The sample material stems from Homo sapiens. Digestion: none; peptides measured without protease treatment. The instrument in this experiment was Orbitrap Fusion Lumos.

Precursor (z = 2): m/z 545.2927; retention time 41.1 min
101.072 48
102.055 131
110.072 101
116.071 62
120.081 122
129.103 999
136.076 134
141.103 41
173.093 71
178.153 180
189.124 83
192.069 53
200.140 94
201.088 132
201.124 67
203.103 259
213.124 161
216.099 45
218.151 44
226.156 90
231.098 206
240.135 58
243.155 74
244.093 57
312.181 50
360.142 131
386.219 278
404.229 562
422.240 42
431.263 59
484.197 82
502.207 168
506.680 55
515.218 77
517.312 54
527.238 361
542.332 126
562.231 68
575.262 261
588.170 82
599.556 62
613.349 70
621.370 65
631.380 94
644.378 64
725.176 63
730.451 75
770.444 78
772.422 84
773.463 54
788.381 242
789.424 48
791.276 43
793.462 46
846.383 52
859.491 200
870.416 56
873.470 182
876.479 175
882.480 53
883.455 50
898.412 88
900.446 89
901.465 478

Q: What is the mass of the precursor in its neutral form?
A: Using (m/z − 1.00728) × 2, the mass is 1088.571 Da.

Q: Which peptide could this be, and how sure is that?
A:
  TEEVSKNLVA, probability 99%

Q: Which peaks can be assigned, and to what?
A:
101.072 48 ?
102.055 131 E immonium
110.072 101 ?
116.071 62 ?
120.081 122 ?
129.103 999 ?
136.076 134 ?
141.103 41 ?
173.093 71 ?
178.153 180 ?
189.124 83 y2+
192.069 53 ?
200.140 94 ?
201.088 132 ?
201.124 67 ?
203.103 259 a2+
213.124 161 ?
216.099 45 ?
218.151 44 ?
226.156 90 ?
231.098 206 b2+
240.135 58 ?
243.155 74 ?
244.093 57 ?
312.181 50 ?
360.142 131 b3+
386.219 278 ?
404.229 562 ?
422.240 42 ?
431.263 59 ?
484.197 82 ?
502.207 168 ?
506.680 55 ?
515.218 77 ?
517.312 54 ?
527.238 361 ?
542.332 126 ?
562.231 68 ?
575.262 261 ?
588.170 82 ?
599.556 62 ?
613.349 70 ?
621.370 65 ?
631.380 94 y6+
644.378 64 ?
725.176 63 ?
730.451 75 y7+
770.444 78 ?
772.422 84 ?
773.463 54 ?
788.381 242 b7+
789.424 48 ?
791.276 43 ?
793.462 46 ?
846.383 52 ?
859.491 200 y8+
870.416 56 ?
873.470 182 a8+
876.479 175 ?
882.480 53 ?
883.455 50 b8-H2O+
898.412 88 ?
900.446 89 ?
901.465 478 b8+

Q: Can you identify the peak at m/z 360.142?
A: At m/z 360.142: b3+, corresponding to the first 3 residues (TEE), charge 1+.

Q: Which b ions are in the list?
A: b2, b3, b7 and b8.

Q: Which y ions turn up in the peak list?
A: y2, y6, y7 and y8.

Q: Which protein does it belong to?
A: Calcium-binding protein 39 (CAB39, Q9Y376), residues 40 to 49.